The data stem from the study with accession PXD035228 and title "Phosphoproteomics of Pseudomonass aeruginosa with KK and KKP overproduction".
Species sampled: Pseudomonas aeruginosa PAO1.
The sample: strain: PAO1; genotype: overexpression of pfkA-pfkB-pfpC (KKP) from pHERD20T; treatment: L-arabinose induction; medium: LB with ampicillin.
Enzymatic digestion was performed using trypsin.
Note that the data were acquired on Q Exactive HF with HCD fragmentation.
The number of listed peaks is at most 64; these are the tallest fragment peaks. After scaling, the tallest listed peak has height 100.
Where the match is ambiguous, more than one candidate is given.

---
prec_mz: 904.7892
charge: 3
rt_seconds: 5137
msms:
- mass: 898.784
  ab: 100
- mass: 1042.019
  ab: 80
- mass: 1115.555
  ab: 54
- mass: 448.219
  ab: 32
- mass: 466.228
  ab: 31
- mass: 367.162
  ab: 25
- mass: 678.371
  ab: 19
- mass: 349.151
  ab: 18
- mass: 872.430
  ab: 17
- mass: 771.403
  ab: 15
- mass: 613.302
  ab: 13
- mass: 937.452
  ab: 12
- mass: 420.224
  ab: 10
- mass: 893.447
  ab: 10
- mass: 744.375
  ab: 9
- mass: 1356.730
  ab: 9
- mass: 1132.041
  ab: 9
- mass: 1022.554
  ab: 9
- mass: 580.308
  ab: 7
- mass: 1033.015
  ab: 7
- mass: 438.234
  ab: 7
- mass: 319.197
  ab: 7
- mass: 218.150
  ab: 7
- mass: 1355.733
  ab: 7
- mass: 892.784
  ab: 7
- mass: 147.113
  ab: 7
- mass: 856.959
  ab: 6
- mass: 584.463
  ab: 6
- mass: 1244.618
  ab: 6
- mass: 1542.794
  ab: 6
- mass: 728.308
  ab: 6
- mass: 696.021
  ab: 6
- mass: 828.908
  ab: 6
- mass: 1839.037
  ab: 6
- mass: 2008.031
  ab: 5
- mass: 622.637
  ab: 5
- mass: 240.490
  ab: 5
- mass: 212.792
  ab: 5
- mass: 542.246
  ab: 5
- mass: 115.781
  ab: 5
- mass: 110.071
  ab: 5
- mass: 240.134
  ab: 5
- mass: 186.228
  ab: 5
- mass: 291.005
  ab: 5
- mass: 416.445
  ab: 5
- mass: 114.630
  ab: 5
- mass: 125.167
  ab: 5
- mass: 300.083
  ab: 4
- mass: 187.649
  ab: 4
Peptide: QPGTVFPLESDGEPVHDFASLGLTAK, probability 0.85; alternatively something else, probability 0.15
Intensity explained: 68% | Bonds covered: 11 of 25 | Measured neutral mass: 2711.346 Da | Order not fixed by the main ion series: Q1-V5, P7-E9, G12-E13, P14-V15, D17-L23
Peak annotations: 110.071 imm(H), 147.113 y1, 218.150 y2, 319.197 y3, 367.162 b4-NH3, 466.228 b5-NH3, 542.246 internal PLESD, 580.308 y11++, 613.302 b6-NH3, 678.371 y13++, 771.403 y15++, 828.908 y16++, 872.430 y17++, 898.784 parent-H2O+++, 1022.554 y10, 1033.015 y20-H2O++, 1042.019 y20++, 1115.555 y21++, 1132.041 b22-H2O++, 1355.733 y13, 1356.730 y13 13C